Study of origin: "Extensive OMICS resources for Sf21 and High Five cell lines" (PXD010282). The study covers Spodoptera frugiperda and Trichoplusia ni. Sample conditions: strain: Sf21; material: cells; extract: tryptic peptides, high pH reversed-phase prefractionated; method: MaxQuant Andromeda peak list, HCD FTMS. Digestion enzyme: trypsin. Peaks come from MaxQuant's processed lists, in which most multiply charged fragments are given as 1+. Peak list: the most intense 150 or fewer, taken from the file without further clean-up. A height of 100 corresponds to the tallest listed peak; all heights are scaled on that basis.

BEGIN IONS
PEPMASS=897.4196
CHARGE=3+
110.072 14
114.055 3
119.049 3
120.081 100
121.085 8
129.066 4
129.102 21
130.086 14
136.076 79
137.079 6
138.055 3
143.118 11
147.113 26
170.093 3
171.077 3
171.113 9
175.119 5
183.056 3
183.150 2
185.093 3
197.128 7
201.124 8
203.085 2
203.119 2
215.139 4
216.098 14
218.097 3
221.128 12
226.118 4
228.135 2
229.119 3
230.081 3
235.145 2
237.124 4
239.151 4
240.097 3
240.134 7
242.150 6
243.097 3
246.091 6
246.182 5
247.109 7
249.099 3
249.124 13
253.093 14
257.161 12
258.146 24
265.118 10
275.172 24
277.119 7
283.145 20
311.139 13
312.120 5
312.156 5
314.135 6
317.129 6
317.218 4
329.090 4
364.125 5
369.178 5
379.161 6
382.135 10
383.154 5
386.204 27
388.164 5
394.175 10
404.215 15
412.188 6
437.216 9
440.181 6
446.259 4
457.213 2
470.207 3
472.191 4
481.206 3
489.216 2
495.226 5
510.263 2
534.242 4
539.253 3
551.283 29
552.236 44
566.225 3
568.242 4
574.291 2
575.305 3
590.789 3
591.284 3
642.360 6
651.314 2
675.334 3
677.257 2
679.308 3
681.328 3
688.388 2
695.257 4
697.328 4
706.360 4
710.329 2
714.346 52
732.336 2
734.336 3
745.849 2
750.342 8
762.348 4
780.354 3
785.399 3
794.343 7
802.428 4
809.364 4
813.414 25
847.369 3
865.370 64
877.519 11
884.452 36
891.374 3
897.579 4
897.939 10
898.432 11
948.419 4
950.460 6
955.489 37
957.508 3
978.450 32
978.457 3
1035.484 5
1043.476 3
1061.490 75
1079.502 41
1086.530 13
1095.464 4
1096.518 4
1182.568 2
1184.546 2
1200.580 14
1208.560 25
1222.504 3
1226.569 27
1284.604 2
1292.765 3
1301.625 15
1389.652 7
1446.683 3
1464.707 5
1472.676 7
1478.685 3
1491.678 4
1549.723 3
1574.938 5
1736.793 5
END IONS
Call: AVEHDPTDITFYTNMAAVYFEQK (very strong, 99%)
Mods: none
Formula: C122H176N28O39S
Theoretical neutral mass: 2689.2370 Da
Error: -0.0 ppm
Share of listed intensity explained: 78%
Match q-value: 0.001
Residues the ladder does not order: A1-V2, E3-H4, P6-T7
What each peak is:
- imm. H, 110.07
- imm. F, 120.08
- imm. F M+1, 121.09
- y1-H2O, 129.10
- y1-NH3, 130.09
- imm. Y, 136.08
- imm. Y M+1, 137.08
- a2, 143.12
- y1, 147.11
- b2, 171.11
- int(IT-H2O), 197.13
- int(VE-CO), 201.12
- int(MA), 203.09
- int(IT), 215.14
- int(TN), 216.10
- int(NM-CO), 218.10
- int(TF-CO), 221.13
- int(VE), 229.12
- int(YT-CO), 237.12
- int(AAV), 242.15
- int(NM), 246.09
- int(YT-H2O), 247.11
- int(TF), 249.12
- int(HD), 253.09
- y2-H2O, 257.16
- y2-NH3, 258.15
- int(YT), 265.12
- y2, 275.17
- int(FE), 277.12
- int(FY-CO), 283.15
- int(FY), 311.14
- int(DPT), 314.14
- int(NMA), 317.13
- int(EHD-H2O), 364.13
- int(YTN), 379.16
- int(EHD), 382.14
- y3-H2O, 386.20
- int(NMAA), 388.16
- int(TFY-H2O), 394.18
- y3, 404.22
- int(TFY), 412.19
- b4, 437.22
- int(YFE), 440.18
- int(VEHD), 481.21
- int(VYFE), 539.25
- y4, 551.28
- b5, 552.24
- int(YFEQ), 568.24
- y11++, 651.31
- int(PTDITF), 675.33
- y5, 714.35
- b7-H2O, 732.34
- b13++, 745.85
- b7, 750.34
- y6, 813.41
- b8, 865.37
- y7, 884.45
- a9, 950.46
- y8, 955.49
- b9, 978.45
- b10-H2O, 1061.49
- b10, 1079.50
- y9, 1086.53
- y10-H2O, 1182.57
- y10, 1200.58
- b11, 1226.57
- y11-NH3, 1284.60
- y11, 1301.63
- y12-H2O, 1446.68
- b13-H2O, 1472.68